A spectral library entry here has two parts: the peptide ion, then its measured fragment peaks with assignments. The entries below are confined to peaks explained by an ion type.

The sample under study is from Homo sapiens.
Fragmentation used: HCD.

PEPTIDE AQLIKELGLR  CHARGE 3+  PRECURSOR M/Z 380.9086
143.118 3 int. LG-CO
158.093 5 y1-NH3
171.113 2 int. LG
172.108 3 a2
175.119 22 y1
183.077 33 b2-NH3
199.181 37 int. LI-CO
200.103 40 b2
214.156 4 int. QL-CO
227.176 5 int. LI
240.134 5 int. KE-H2O
242.150 2 int. QL
242.186 7 int. IK
258.145 3 int. KE
271.176 3 y2-NH3
288.203 7 y2
313.187 8 b3
328.198 5 y3-NH3
345.225 55 y3
349.713 18 y6-NH3^2
353.220 3 int. IKE-H2O
358.227 46 y6^2
371.229 5 int. IKE
405.763 2 y7-H2O^2
414.769 14 y7^2
441.282 3 y4-NH3
458.309 60 y4
471.311 20 y8^2
484.314 7 int. LIKE
526.335 11 y9-H2O^2
526.828 43 y9-NH3^2
535.339 2 y9^2
569.338 11 y5-H2O
587.352 90 y5
655.413 2 a6
683.409 4 b6
698.423 5 y6-NH3
715.446 100 y6
828.530 17 y7
Est. probability: 99%

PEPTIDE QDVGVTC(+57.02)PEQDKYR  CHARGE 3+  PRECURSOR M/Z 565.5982
101.071 18 a1
129.102 88 int. VG-CO
133.043 33 imm(C(cam))
157.097 14 int. VG
175.119 23 y1
199.107 6 int. PE-CO
201.123 12 int. VT
216.098 8 a2
226.082 17 b2-H2O
227.066 13 b2-NH3
227.102 8 int. PE
234.090 5 int. TC(+57.02)-CO
240.134 7 int. GVT-H2O
244.093 25 b2
258.144 11 int. GVT
262.085 24 int. TC(+57.02)
326.133 21 b3-NH3
338.183 8 y2
343.164 7 b3
382.171 9 b4-H2O
383.155 26 b4-NH3
466.277 19 y3
468.232 64 y7^2
481.239 16 b5-H2O
539.242 6 y8-H2O^2
539.738 11 y8-NH3^2
548.247 33 y8^2
559.594 35 prec-H2O^3
581.305 14 y4
582.295 8 b6-H2O
598.771 32 y9^2
648.308 8 y10^2
676.816 33 y11^2
709.363 20 y5
726.345 9 y12^2
726.850 10 y12^2+i
838.400 10 y6
918.422 6 y7-NH3
935.456 100 y7
1095.480 11 y8
1096.470 6 b10-H2O
1196.540 8 y9
Est. probability: 99%